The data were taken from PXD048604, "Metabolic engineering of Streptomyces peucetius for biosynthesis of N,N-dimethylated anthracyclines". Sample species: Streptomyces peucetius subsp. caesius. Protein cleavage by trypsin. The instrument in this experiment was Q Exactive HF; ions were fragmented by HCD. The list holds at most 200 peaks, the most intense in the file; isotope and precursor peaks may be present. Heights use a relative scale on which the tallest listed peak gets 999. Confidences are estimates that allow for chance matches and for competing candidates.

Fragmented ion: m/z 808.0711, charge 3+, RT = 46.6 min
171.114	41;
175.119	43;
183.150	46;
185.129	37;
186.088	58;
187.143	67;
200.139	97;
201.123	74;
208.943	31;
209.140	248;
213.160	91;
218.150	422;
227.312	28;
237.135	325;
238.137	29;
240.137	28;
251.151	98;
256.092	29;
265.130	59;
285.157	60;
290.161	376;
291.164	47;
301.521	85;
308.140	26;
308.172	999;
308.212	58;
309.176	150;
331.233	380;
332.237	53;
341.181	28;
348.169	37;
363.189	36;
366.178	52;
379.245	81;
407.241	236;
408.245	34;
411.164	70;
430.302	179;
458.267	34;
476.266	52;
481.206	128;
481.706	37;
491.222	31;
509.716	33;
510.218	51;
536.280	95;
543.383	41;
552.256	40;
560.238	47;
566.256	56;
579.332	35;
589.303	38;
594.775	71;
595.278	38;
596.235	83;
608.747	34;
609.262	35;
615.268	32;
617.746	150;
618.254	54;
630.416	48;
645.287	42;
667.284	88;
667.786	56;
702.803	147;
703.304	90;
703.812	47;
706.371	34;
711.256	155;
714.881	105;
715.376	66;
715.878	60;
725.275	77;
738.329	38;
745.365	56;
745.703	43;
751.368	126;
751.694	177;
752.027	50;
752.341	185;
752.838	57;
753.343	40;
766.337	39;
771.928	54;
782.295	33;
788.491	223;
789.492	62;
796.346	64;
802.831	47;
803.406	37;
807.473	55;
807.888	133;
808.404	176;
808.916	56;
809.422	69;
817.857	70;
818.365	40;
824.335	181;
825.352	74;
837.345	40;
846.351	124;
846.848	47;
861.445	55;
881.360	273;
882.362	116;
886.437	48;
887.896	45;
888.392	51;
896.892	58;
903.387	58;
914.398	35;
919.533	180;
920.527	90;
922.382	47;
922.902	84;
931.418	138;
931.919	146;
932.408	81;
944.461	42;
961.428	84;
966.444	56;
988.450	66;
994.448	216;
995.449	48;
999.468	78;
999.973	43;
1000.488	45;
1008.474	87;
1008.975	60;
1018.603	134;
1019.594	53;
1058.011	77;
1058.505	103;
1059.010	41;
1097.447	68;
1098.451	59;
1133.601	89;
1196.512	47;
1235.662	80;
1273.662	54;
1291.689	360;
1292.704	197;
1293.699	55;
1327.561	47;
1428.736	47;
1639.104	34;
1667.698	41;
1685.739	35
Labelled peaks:
b2: 171.114
internal LA: 185.129
y2-H2O: 200.139
y2-NH3: 201.123
internal VH-CO: 209.140
internal LV: 213.160
y2: 218.150
internal VH: 237.135
internal VH 13C: 238.137
internal LH: 251.151
b3-H2O: 290.161
b3-H2O 13C: 291.164
b3: 308.172
b3 13C: 309.176
y3: 331.233
y3 13C: 332.237
internal HVE-H2O: 348.169
internal HVE: 366.178
a4: 379.245
b4: 407.241
b4 13C: 408.245
internal HGTD: 411.164
y4: 430.302
internal HVED: 481.206
b5: 536.280
y5: 543.383
b10++: 566.256
b11++: 594.775
b11++ 13C: 595.278
y6: 630.416
b12++: 645.287
b13++: 702.803
b13++ 13C: 703.304
b13++ 13C2: 703.812
y14-NH3++: 706.371
y14++: 714.881
y14++ 13C: 715.376
y14++ 13C2: 715.878
y21+++: 751.368
b14++: 752.341
b14++ 13C: 752.838
b14++ 13C2: 753.343
b7: 766.337
y8: 788.491
y8 13C: 789.492
b15++: 817.857
b15++ 13C: 818.365
b8: 881.360
b8 13C: 882.362
y17++: 886.437
b17-H2O++: 887.896
b17-H2O++ 13C: 888.392
b17++: 896.892
y9: 919.533
b18-H2O++: 931.418
b18-H2O++ 13C: 931.919
b9: 994.448
b9 13C: 995.449
y19-H2O++: 999.468
y19-H2O++ 13C: 999.973
y19++: 1008.474
y19++ 13C: 1008.975
y10: 1018.603
y20++: 1058.011
y20++ 13C: 1058.505
y20++ 13C2: 1059.010
y11: 1133.601
y13-H2O: 1273.662
y13: 1291.689
y14: 1428.736
Assignment: AVHVEDDDLHGTDVMGTSLVLAK (firm)
Mods: none | Elemental formula: C103H168N28O37S | Theoretical neutral mass: 2421.1846 Da | Precursor error: +2.8 ppm | Matched intensity: 64% | Bond coverage: 19 of 22 | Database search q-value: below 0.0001 | Protein's organism: Streptomyces peucetius | Neutral mass: 2421.191 Da | Stretches of unproven order: A1-V2, G16-T17, A22-K23